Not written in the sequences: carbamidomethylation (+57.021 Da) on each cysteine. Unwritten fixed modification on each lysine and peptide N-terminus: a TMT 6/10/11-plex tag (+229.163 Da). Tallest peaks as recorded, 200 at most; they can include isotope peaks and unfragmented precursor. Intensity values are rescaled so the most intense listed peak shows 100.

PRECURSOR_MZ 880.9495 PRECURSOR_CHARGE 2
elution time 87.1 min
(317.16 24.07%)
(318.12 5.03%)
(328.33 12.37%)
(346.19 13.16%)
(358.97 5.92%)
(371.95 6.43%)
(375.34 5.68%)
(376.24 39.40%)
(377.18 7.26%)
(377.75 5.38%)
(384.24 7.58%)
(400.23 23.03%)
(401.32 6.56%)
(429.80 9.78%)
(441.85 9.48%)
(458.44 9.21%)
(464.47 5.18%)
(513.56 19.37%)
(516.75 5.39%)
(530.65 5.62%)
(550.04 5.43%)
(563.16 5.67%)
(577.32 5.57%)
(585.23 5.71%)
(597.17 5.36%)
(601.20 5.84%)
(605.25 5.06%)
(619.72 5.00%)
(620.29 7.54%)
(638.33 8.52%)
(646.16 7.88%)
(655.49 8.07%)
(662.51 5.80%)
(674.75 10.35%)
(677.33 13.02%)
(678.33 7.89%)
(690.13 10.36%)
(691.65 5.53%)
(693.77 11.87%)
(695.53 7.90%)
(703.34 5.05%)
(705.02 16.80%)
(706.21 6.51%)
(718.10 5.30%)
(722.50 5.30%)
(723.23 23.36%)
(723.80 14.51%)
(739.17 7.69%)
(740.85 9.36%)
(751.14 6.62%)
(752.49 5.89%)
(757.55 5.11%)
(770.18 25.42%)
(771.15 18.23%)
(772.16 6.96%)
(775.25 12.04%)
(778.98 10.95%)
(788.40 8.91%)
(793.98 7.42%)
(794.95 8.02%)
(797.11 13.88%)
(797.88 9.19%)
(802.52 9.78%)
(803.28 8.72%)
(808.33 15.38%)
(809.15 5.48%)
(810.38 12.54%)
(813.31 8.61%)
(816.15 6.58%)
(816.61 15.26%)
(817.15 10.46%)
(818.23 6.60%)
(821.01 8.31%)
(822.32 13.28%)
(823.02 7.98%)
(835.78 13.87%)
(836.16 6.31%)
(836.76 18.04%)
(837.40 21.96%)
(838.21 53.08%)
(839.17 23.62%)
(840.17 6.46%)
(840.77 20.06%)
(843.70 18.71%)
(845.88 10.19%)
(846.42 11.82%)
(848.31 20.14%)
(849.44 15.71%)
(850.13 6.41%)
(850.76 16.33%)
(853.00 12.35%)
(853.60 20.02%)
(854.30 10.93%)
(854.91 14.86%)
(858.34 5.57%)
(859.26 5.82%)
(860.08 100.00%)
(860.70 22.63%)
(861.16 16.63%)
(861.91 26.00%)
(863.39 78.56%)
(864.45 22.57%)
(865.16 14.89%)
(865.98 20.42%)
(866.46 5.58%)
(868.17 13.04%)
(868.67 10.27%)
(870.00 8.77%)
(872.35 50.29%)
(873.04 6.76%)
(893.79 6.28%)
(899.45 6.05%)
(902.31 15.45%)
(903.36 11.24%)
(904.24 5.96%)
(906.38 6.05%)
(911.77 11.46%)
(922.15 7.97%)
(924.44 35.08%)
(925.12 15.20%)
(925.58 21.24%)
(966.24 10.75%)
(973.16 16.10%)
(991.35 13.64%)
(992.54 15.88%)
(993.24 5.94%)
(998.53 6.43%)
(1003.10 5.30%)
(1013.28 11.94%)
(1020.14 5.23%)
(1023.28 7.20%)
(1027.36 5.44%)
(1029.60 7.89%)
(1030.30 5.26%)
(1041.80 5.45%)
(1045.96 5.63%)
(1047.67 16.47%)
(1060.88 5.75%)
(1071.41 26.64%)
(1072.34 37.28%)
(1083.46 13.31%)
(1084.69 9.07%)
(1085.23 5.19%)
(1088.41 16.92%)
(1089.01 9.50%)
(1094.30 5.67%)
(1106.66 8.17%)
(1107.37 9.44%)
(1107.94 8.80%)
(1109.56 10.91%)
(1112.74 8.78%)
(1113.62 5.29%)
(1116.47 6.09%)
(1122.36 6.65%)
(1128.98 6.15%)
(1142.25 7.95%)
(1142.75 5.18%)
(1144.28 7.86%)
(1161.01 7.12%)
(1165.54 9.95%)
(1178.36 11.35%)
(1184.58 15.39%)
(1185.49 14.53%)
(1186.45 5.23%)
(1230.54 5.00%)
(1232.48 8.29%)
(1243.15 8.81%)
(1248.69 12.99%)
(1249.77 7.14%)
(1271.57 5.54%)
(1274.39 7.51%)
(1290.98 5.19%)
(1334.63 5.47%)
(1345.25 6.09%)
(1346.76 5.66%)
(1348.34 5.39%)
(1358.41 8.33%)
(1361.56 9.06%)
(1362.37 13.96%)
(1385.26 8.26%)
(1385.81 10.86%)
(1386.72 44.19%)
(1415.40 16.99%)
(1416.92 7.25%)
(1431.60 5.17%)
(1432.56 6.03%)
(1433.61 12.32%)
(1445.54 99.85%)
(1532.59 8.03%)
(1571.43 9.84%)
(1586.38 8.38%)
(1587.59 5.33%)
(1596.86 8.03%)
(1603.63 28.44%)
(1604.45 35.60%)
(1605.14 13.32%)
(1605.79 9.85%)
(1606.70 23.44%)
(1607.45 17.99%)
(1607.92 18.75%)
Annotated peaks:
- y1+, 376.24
- y3+, 620.29
- y4+, 677.33
- y7+, 1071.41
- y8+, 1184.58
- b1+, 317.16
- b3+, 577.32
- y5+ or b5+, 837.40
- y6+ or b6+, 924.44
- y1+ 13C, 377.18
- y8+ 13C, 1185.49
Proposed sequence: SPYLFSCGEDK [strong, 90%]
PTMs: only the fixed ones
Molecular formula: C73[13C]8H123N15[15N]2O24S
Bond coverage: 6 of 10
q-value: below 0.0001
Protein's organism: Mus musculus
Order taken from the database: P2-Y3, F5-C7, E9-D10

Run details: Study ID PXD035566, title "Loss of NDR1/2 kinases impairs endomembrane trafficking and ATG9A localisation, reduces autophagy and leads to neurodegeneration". Organism: Mus musculus. Sample conditions: strain: C57BL/6J background; material: hippocampus; time: postnatal day 20; extract: total proteome (phospho-enrichment flow-through), high-pH reversed-phase fraction; tmt mix: 5 control and 5 Ndr1/2 double knockout hippocampi; fraction: high-pH fraction 4. The sample was digested using trypsin. Fragmentation was carried out by CID, with Orbitrap Eclipse as the instrument. Low-resolution MS/MS; allow 0.5 m/z on fragment masses.